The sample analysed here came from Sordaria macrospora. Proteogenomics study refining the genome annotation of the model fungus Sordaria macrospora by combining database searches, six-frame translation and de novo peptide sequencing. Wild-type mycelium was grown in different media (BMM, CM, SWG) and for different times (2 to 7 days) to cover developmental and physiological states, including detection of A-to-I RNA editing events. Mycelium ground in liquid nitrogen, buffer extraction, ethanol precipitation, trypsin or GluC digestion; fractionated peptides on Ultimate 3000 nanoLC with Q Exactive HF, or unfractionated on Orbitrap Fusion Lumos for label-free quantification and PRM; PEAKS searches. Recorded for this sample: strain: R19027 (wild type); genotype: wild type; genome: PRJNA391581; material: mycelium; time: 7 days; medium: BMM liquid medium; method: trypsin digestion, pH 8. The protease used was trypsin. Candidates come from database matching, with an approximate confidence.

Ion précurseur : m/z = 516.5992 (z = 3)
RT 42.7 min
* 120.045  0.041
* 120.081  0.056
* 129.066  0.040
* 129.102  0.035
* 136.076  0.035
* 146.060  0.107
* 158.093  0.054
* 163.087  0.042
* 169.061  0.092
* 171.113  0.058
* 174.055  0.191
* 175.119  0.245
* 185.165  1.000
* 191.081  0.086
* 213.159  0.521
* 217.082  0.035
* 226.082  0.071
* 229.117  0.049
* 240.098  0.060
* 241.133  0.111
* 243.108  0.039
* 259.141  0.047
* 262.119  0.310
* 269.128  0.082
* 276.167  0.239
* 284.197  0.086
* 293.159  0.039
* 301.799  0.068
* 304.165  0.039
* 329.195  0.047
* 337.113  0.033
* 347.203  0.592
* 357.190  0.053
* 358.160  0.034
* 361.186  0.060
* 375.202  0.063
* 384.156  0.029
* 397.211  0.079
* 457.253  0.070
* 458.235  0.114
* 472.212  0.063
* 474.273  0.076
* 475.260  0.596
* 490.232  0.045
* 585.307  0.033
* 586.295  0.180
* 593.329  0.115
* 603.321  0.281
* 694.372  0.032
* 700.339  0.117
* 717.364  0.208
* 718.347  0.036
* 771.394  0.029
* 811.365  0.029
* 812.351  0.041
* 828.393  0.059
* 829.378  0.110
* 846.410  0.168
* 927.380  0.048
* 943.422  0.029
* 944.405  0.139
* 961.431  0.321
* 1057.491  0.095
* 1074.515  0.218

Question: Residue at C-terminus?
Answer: R, that is, arginine.

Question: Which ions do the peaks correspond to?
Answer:
175.119	y1
276.167	y2
347.203	y3
475.260	y4
603.321	y5
717.364	y6
846.410	y7
961.431	y8
1074.515	y9
213.159	b2
284.197	b3
474.273	b4
158.093	y1-17
259.141	y2-17
329.195	y3-18
457.253	y4-18
458.235	y4-17
585.307	y5-18
586.295	y5-17
293.159	y5-18^2
700.339	y6-17
828.393	y7-18
829.378	y7-17
943.422	y8-18
944.405	y8-17
472.212	y8-18^2
1057.491	y9-17
185.165	a2
171.113	int VA
229.117	int LD
243.108	int NQ
262.119	int AW[Trp->Kynurenin]
304.165	int W[Trp->Kynurenin]L
358.160	int LDE
361.186	int VAW[Trp->Kynurenin]
375.202	int AW[Trp->Kynurenin]L
490.232	int AW[Trp->Kynurenin]LD

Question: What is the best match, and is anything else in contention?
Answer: IVAW[Trp->Kynurenin]LDENQQATR
Confidence in the match: fairly confident
Alternatives: -

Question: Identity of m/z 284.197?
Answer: The identity of the m/z 284.197 peak is b3: the first 3 residues (IVA), charge 1+.

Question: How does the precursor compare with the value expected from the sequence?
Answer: Using the theoretical m/z of 516.5986, one obtains an error of +1.2 ppm.

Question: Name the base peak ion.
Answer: The annotation at m/z 185.165 is a2, which stands for the first 2 residues (IV), charge 1+, minus CO.